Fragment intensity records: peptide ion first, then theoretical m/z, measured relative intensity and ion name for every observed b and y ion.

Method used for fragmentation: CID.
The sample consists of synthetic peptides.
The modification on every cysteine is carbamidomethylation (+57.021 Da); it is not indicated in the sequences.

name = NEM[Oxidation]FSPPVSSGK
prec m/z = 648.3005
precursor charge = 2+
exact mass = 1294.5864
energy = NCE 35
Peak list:
1092.467 [6] (b10)
1052.508 [20] (y10)
1005.435 [4] (b9)
918.403 [17] (b8)
905.473 [39] (y9)
758.404 [54] (y8)
671.372 [100] (y7)
625.229 [46] (b5)
591.279 [10] (y11²⁺)
574.320 [5] (y6)
538.197 [20] (b4)
526.758 [31] (y10²⁺)
391.128 [22] (b3)
379.706 [2] (y8²⁺)
378.198 [20] (y4)
291.166 [5] (y3)
244.093 [7] (b2)
204.134 [1] (y2)

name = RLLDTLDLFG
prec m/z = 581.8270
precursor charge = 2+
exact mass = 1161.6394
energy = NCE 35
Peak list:
940.546 [45] (b8)
827.462 [8] (b7)
712.435 [4] (b6)
564.303 [5] (y5)
544.311 [100] (b9²⁺)
470.777 [21] (b8²⁺)
451.219 [3] (y4)
336.192 [2] (y3)
223.108 [11] (y2)

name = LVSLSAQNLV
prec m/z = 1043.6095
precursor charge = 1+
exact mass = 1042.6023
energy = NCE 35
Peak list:
930.525 [2] (y9)
926.531 [100] (b9)
831.457 [14] (y8)
813.446 [19] (b8)
744.425 [11] (y7)
699.404 [8] (b7)
631.341 [5] (y6)
571.345 [3] (b6)
544.309 [4] (y5)
473.272 [3] (y4)

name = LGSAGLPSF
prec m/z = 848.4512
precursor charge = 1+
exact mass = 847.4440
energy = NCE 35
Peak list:
683.372 [30] (b8)
678.346 [6] (y7)
596.340 [5] (b7)
591.314 [6] (y6)
520.277 [5] (y5)
499.287 [100] (b6)
463.255 [21] (y4)
386.203 [11] (b5)
350.171 [54] (y3)
253.118 [2] (y2)

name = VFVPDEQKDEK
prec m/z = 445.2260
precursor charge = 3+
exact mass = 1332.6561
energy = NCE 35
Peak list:
617.801 [27] (y10²⁺)
558.292 [1] (b5)
544.267 [100] (y9²⁺)
529.761 [9] (b9²⁺)
494.733 [43] (y8²⁺)
388.693 [3] (y6²⁺)
346.213 [9] (b3)
276.155 [10] (y2)
247.144 [30] (b2)

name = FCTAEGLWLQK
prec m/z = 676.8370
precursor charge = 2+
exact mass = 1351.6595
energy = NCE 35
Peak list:
1206.561 [18] (b10)
1078.503 [12] (b9)
1045.568 [100] (y9)
965.419 [13] (b8)
944.520 [34] (y8)
873.483 [33] (y7)
779.339 [15] (b7)
744.440 [52] (y6)
687.419 [6] (y5)
666.255 [2] (b6)
609.234 [12] (b5)
603.303 [7] (y10²⁺)
574.335 [50] (y4)
523.287 [3] (y9²⁺)
480.191 [5] (b4)
472.764 [1] (y8²⁺)
409.154 [9] (b3)
388.255 [17] (y3)
308.106 [29] (b2)
275.171 [6] (y2)

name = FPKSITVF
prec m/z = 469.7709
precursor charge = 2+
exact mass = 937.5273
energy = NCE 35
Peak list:
791.466 [3] (y7)
773.456 [100] (b7)
694.413 [5] (y6)
674.387 [21] (b6)
573.340 [5] (b5)
460.255 [38] (b4)
396.237 [11] (y7²⁺)
387.231 [20] (b7²⁺)
373.223 [13] (b3)
366.202 [3] (y3)
347.710 [2] (y6²⁺)
337.697 [5] (b6²⁺)
287.173 [1] (b5²⁺)
265.155 [10] (y2)
245.128 [3] (b2)
166.086 [44] (y1)

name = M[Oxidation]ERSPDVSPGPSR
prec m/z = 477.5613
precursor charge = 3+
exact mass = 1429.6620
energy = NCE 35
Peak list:
918.399 [24] (b8)
831.367 [12] (b7)
732.298 [6] (b6)
699.378 [2] (y7)
600.310 [14] (y6)
577.799 [1] (y11²⁺)
536.740 [4] (b10²⁺)
513.278 [79] (y5)
508.229 [5] (b9²⁺)
499.749 [4] (y10²⁺)
459.703 [100] (b8²⁺)
416.225 [49] (y4)
407.706 [3] (y8²⁺)
366.653 [7] (b6²⁺)
359.204 [9] (y3)
350.193 [1] (y7²⁺)
300.659 [24] (y6²⁺)
257.143 [67] (y5²⁺)

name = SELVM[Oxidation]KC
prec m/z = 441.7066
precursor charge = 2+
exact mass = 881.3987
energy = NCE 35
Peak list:
704.365 [9] (b6)
666.331 [100] (y5)
576.270 [7] (b5)
553.247 [61] (y4)
454.179 [41] (y3)
429.234 [22] (b4)
398.191 [2] (y6²⁺)
333.669 [34] (y5²⁺)
330.166 [36] (b3)
307.143 [8] (y2)
217.082 [62] (b2)
179.048 [8] (y1)

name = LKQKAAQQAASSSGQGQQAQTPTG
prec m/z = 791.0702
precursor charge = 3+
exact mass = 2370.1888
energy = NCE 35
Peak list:
1333.598 [2] (y14)
1246.566 [2] (y13)
1159.534 [2] (y12)
1072.502 [1] (y11)
1049.535 [100] (b21²⁺)
1001.483 [1] (y21²⁺)
999.012 [30] (b20²⁺)
934.982 [13] (b19²⁺)
899.464 [6] (b18²⁺)
887.422 [1] (y9)
835.434 [5] (b17²⁺)
771.405 [3] (b16²⁺)
768.473 [4] (b7)
742.894 [9] (b15²⁺)
702.342 [3] (y7)
678.865 [1] (b14²⁺)
650.354 [4] (b13²⁺)
640.414 [2] (b6)
606.838 [3] (b12²⁺)
569.377 [1] (b5)
563.322 [4] (b11²⁺)
519.806 [4] (b10²⁺)
375.187 [5] (y4)
274.140 [10] (y3)

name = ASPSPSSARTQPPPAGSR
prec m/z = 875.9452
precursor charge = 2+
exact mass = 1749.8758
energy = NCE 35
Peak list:
1576.771 [11] (b17)
1489.739 [4] (b16)
1432.718 [4] (b15)
1264.628 [2] (b13)
1167.575 [9] (b12)
1070.522 [61] (b11)
1066.575 [2] (y10)
942.464 [7] (b10)
910.474 [27] (y9)
841.416 [16] (b9)
840.427 [27] (y17²⁺)
809.426 [18] (y8)
796.911 [34] (y16²⁺)
788.889 [30] (b17²⁺)
748.384 [9] (y15²⁺)
745.373 [7] (b16²⁺)
716.863 [7] (b15²⁺)
704.868 [23] (y14²⁺)
685.315 [5] (b8)
681.368 [100] (y7)
656.342 [11] (y13²⁺)
614.278 [4] (b7)
612.826 [7] (y12²⁺)
584.315 [11] (y6)
569.310 [7] (y11²⁺)
535.765 [2] (b11²⁺)
533.791 [4] (y10²⁺)
527.246 [2] (b6)
487.262 [7] (y5)
390.210 [2] (y4)
343.161 [4] (b4)
319.172 [4] (y3)

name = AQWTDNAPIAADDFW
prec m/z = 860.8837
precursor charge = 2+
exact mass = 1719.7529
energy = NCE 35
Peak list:
1516.670 [15] (b14)
1369.602 [7] (b13)
1335.585 [8] (y12)
1254.575 [7] (b12)
1234.537 [12] (y11)
1139.548 [26] (b11)
1119.510 [6] (y10)
1068.511 [23] (b10)
1005.468 [22] (y9)
997.474 [50] (b9)
934.430 [100] (y8)
884.390 [2] (b8)
837.378 [4] (y7)
787.337 [52] (b7)
724.294 [53] (y6)
716.300 [14] (b6)
653.257 [21] (y5)
602.257 [17] (b5)
582.219 [13] (y4)
487.230 [5] (b4)
467.193 [2] (y3)
386.182 [4] (b3)
352.166 [6] (y2)

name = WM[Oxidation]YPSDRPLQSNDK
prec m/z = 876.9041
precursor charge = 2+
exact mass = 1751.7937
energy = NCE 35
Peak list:
1419.686 [33] (y12)
1290.594 [25] (b10)
1256.623 [83] (y11)
1162.535 [17] (b9)
957.511 [100] (y8)
952.398 [17] (b7)
803.851 [58] (b13²⁺)
801.410 [25] (y7)
796.297 [42] (b6)
783.865 [17] (y13²⁺)
710.347 [92] (y12²⁺)
628.815 [33] (y11²⁺)
591.273 [8] (y5)
497.185 [25] (b3)
463.215 [33] (y4)
334.122 [33] (b2)